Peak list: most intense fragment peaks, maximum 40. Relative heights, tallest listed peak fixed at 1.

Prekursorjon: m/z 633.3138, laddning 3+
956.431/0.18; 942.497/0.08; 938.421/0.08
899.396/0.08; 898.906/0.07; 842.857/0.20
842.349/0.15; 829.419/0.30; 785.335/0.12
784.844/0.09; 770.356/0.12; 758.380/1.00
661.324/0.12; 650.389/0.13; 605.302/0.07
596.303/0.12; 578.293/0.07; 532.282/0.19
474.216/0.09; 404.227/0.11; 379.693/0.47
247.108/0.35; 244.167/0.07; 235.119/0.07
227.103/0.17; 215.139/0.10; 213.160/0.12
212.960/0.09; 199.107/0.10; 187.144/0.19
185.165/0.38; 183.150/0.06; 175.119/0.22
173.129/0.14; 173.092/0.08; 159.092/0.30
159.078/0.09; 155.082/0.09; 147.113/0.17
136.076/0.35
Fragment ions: y1 175.119, y4 404.227, y5 532.282, y6 661.324, y7 758.380, y7^2 379.693, y8 829.419, y9 942.497, b7 596.303, b8 770.356, b9 956.431, b7-H2O 578.293, b9-H2O 938.421, GP internal 155.082, TA internal 173.092, PE-CO internal 199.107, PE internal 227.103, C[Propionamide]WL internal 474.216, imm. W 159.092
Best hit: VGEGPGVC[Propionamide]WLAPEQTAGR
Reliability: 0.99
Could also be: none found
Modifications: propionamide on C8
Elemental formula: C82H128N24O26S
Precursor mass error: +2.3 ppm
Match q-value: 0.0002
Measured neutral mass: 1896.920 Da
Residues whose order the peaks leave open: V1-V7, T15-G17

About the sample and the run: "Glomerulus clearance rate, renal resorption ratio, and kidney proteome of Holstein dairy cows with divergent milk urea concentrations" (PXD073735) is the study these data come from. Organism: Bos taurus. Recorded for this sample: strain: German Holstein; material: kidney cortex and medulla; medium: total mixed ration, 15% crude protein. Digestion enzyme: trypsin. Instrument = Q Exactive HF.